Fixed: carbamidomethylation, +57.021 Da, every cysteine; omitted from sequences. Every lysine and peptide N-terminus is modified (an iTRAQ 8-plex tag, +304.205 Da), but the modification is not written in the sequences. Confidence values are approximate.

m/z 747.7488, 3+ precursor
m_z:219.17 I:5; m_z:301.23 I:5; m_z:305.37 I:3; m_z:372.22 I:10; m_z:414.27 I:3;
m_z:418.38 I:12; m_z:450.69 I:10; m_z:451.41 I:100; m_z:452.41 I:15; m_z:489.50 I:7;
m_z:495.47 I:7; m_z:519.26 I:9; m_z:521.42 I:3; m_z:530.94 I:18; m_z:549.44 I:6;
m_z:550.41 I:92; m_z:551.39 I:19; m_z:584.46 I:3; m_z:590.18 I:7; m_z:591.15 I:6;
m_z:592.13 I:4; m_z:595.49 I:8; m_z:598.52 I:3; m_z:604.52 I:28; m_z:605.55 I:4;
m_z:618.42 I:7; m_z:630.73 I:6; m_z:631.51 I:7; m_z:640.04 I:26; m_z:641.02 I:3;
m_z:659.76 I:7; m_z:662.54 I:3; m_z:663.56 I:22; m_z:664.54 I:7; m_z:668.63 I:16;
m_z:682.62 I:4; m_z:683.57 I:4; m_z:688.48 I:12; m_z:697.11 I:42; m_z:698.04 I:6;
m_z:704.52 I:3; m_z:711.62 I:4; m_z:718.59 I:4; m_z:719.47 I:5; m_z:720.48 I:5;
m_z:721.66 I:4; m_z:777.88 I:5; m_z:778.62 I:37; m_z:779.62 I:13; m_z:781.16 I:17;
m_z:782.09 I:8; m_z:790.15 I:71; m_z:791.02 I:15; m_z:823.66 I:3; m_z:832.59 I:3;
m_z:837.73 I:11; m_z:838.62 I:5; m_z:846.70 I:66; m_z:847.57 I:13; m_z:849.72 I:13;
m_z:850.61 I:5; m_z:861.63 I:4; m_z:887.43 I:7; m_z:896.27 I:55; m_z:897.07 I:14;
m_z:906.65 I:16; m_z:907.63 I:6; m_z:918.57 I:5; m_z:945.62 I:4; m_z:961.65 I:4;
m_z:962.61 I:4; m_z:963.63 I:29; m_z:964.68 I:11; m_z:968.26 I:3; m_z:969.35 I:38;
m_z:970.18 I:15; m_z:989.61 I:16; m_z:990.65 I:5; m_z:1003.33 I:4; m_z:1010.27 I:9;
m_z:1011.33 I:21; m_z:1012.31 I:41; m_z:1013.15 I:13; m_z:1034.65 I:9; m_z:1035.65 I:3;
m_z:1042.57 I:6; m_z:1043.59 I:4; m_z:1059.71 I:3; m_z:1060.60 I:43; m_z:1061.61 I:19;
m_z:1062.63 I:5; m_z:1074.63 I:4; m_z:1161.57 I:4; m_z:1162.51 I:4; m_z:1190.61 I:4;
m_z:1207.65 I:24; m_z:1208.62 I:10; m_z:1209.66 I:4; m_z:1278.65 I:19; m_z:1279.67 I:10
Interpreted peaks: [(451.41, "y1"), (550.41, "y2"), (663.56, "y3"), (778.62, "y4"), (849.72, "y5"), (906.65, "y6"), (963.63, "y7"), (1034.65, "y8"), (662.54, "y11^2"), (418.38, "b1"), (489.50, "b2"), (618.42, "b3"), (861.63, "b5"), (918.57, "b6"), (989.61, "b7"), (1060.60, "b8"), (530.94, "b8^2"), (1207.65, "b9"), (604.52, "b9^2"), (1278.65, "b10"), (640.04, "b10^2"), (668.63, "b11^2"), (697.11, "b12^2"), (790.15, "b14^2"), (846.70, "b15^2"), (896.27, "b16^2"), (832.59, "y5-17"), (945.62, "y7-18"), (1042.57, "b8-18"), (1190.61, "b9-17"), (781.16, "b14-18^2"), (837.73, "b15-18^2"), (452.41, "y1 iso1"), (551.39, "y2 iso1"), (664.54, "y3 iso1"), (779.62, "y4 iso1"), (850.61, "y5 iso1"), (907.63, "y6 iso1"), (964.68, "y7 iso1"), (990.65, "b7 iso1"), (1035.65, "y8 iso1"), (1061.61, "b8 iso1"), (1208.62, "b9 iso1"), (1279.67, "b10 iso1")]
Likeliest peptide: IAEENGAAFAGGADLVK [confident, 99%]
Chemical formula: C85[13C]14H161N25[15N]2O31
Precursor error: -0.7 ppm
Share of listed intensity explained: 69%
Bonds covered: 15 of 16
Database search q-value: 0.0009
Protein: Large ribosomal subunit protein uL1m (Mrpl1, D3ZFE9)
Protein positions: 198-214
Measured neutral mass: 2240.225 Da

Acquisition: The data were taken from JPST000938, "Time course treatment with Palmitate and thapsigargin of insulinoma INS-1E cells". The sample originates from Rattus rattus. Recorded for this sample: material: INS-1E insulinoma cells; strain: INS-1E. The protease used was trypsin. Fragment spectra were generated by CID and measured on LTQ Orbitrap Velos. Fragment masses are of low resolution, good to about 0.5 m/z.